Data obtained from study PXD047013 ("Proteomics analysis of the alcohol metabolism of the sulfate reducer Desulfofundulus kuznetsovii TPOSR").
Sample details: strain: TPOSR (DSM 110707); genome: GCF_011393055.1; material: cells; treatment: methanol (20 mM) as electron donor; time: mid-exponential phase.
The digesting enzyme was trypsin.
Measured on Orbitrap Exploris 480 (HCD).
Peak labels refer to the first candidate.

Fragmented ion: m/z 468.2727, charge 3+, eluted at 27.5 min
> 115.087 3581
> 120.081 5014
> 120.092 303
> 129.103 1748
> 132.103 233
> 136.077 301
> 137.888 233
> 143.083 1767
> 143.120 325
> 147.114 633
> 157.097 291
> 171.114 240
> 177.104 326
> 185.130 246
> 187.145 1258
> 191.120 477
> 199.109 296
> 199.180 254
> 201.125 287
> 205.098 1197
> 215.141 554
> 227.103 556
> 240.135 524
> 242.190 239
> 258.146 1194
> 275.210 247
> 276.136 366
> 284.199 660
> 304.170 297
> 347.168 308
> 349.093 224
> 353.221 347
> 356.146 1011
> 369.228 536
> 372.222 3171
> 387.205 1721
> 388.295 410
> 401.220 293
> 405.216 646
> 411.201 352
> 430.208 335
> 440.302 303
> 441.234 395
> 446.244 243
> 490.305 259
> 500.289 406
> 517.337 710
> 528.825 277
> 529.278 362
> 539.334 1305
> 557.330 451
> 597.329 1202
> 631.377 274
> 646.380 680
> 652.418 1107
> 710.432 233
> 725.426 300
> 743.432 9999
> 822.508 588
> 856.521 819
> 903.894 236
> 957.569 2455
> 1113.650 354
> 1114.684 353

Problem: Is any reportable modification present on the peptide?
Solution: Nope.

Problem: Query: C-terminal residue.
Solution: K, lysine.

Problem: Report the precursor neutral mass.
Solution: 1401.796 Da [(m/z − 1.00728) × 3].

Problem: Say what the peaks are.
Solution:
y1 +K 147.114
y2 +K 275.210
y3 +L 388.295
y4 +E 517.337
y5 +E 646.380
y6 +P 743.432
y6^2+ 372.222
y7 +I 856.521
y8 +T 957.569
y9^2+ +V 528.825
y10 +G 1113.650
y10^2+ 557.330
b2 +AA 143.083
b5 +FGV 446.244
y1-H2O 129.103
y6-H2O 725.426
b6-H2O 529.278
a2 115.087
internal GV 157.097
internal FG-CO 177.104
internal TI-CO 187.145
internal PE-CO 199.109
internal VT 201.125
internal FG 205.098
internal TI 215.141
internal PE 227.103
internal GVT-H2O 240.135
internal LK 242.190
internal GVT 258.146
internal AFG 276.136
internal FGV 304.170
internal PEE 356.146
internal FGVT 405.216
internal PEELK 597.329
Imm-F 120.081

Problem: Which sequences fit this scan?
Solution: AAFGVTIPEELKK, firm